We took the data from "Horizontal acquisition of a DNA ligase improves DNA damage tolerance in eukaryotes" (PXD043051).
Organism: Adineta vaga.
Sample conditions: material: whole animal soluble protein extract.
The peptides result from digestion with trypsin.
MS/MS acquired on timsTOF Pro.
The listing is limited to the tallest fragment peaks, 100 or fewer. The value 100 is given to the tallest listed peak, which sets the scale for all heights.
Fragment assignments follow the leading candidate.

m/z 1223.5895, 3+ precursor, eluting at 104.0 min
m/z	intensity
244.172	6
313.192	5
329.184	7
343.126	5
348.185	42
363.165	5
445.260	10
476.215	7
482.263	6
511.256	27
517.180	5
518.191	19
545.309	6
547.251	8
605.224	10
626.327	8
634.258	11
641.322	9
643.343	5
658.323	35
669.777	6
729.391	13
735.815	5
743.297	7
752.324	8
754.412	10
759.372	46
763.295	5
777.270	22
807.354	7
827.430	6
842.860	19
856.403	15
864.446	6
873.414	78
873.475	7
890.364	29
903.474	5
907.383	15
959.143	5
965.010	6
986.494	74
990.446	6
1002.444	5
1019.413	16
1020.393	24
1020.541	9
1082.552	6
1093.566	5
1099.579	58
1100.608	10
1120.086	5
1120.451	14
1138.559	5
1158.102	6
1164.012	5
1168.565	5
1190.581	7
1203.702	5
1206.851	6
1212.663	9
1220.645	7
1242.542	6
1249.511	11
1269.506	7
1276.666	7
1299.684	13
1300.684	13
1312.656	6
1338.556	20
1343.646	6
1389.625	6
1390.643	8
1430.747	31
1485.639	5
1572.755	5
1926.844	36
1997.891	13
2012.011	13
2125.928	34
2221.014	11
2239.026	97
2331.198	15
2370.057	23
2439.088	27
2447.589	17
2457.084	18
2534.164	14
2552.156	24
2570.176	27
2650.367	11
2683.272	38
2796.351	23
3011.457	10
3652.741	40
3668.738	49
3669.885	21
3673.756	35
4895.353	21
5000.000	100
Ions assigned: 348.185 y3+ +SNK, 511.256 y4+ +Y, 658.323 y5+ +F, 759.372 y6+ +T, 873.414 y7+ +N, 986.494 y8+ +I, 1099.579 y9+ +I, 1212.663 y10+ +L, 1299.684 y11+ +S, 1430.747 y12+ +M, 2331.198 y20+, 2650.367 y23+ +TFA, 518.191 b4+, 605.224 b5+ +S, 777.270 b7+ +GD, 890.364 b8+ +L, 1019.413 b9+ +E, 1120.451 b10+ +T, 1338.556 b12+ +FA, 1485.639 b13+ +F, 1926.844 b17+, 1997.891 b18+ +A, 2125.928 b19+ +Q, 2239.026 b20+ +L, 2370.057 b21+ +M, 2457.084 b22+ +S, 2570.176 b23+ +L, 2683.272 b24+ +I, 2796.351 b25+ +I, 3011.457 b27+ +NT, 1082.552 y9-NH3+, 827.430 y14-H2O++, 1249.511 b11-H2O+, 2221.014 b20-H2O+, 2439.088 b22-H2O+, 2552.156 b23-H2O+, 3668.738 precursor+, 329.184 int INT, 363.165 int NTF, 476.215 int FQAE, 1300.684 y11+ iso1
What it could be: {"MEQESGDLETFAFQAEIAQLMSLIINTFYSNK": "very high, 99%"}
Mods: none | Chemical formula: C163H250N38O54S2 | Monoisotopic mass: 3667.7426 Da | Share of listed intensity explained: 62% | Backbone bonds with an ion: 21 of 31 | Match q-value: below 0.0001 | Residues whose order the peaks leave open: M1-E4, G6-D7, F11-A12, Q14-I17, S30-K32